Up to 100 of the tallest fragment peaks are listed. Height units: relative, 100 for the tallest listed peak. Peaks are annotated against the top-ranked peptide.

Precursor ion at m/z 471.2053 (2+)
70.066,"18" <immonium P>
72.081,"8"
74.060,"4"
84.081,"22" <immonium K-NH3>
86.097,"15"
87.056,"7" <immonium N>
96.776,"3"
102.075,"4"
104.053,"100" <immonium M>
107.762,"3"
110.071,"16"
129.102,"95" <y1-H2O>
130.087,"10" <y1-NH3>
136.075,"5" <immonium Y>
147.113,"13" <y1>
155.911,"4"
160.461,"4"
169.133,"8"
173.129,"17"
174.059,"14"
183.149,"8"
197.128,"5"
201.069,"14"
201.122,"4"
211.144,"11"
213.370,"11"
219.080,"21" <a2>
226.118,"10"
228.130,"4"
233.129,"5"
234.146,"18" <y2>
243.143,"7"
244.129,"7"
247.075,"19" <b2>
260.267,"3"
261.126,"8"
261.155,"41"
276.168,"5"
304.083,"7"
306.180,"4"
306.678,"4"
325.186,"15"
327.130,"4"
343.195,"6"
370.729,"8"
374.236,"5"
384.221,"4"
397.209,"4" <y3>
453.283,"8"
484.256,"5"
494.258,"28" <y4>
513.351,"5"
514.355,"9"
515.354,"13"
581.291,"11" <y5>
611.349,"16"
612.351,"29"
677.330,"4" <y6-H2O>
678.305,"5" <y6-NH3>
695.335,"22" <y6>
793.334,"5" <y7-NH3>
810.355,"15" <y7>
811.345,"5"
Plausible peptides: {"MDNSPYSK": "confident"}
Mods: none
Molecular formula: C39H60N10O15S
Monoisotopic mass: 940.3960 Da
Precursor error: +0.0 ppm
Bonds covered: 7 of 7
Precursor neutral mass: 940.396 Da
Residues whose order the peaks leave open: none

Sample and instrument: The biological source of the sample is Maribacter sp. MAR_2009_72. Recorded for this sample: strain: MAR_2009_72 (DSM 29384); material: cells; medium: HaHa_100V with 0.3 g/L casamino acids; treatment: galactose; dose: 2 g/L; time: harvest at OD600 0.25. Proteolysis was carried out with trypsin. Spectra from Q Exactive HF, fragmentation method HCD.